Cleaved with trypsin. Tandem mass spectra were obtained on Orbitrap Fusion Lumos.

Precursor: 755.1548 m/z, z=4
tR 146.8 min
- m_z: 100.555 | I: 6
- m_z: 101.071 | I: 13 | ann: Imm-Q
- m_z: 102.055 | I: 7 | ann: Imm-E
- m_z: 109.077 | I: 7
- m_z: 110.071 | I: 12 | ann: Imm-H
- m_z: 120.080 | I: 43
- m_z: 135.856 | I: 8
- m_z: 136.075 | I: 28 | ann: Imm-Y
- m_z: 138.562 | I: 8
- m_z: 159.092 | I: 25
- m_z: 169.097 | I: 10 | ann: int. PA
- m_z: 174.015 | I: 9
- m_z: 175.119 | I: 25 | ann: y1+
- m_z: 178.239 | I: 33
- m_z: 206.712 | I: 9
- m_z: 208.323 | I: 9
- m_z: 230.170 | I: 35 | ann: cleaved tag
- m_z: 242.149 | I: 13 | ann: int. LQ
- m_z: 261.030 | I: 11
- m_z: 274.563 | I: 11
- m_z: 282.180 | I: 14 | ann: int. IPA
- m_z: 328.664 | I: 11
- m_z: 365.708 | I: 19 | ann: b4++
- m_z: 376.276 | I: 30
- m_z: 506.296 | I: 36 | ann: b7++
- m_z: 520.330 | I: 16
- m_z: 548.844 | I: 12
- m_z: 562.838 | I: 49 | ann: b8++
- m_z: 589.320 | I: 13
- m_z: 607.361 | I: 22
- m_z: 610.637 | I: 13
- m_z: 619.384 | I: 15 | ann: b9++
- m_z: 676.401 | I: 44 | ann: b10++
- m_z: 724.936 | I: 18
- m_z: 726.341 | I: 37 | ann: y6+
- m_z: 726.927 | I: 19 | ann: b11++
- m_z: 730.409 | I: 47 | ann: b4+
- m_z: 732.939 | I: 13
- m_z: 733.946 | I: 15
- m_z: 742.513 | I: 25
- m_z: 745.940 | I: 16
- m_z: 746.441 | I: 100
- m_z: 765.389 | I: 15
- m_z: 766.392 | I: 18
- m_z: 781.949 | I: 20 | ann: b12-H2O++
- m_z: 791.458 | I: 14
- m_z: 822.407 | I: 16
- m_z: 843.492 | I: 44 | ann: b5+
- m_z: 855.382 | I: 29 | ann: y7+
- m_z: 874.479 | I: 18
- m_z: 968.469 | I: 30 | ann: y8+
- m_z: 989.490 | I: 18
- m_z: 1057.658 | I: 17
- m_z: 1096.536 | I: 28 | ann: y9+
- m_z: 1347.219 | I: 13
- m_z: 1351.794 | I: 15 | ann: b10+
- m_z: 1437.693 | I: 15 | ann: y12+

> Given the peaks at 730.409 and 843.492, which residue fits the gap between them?
The match is leucine or isoleucine (L/I): gap 113.083, residue mass 113.084.

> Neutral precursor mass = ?
Subtract 1.00728 from the m/z and multiply the result by 4: 3016.590 Da.

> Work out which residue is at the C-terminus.
Arginine [R].

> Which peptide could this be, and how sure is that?
(+229.16)-LYSHIPALLNTQPMLQLEYTATDR
Chance of being right: 99%
Could also be: none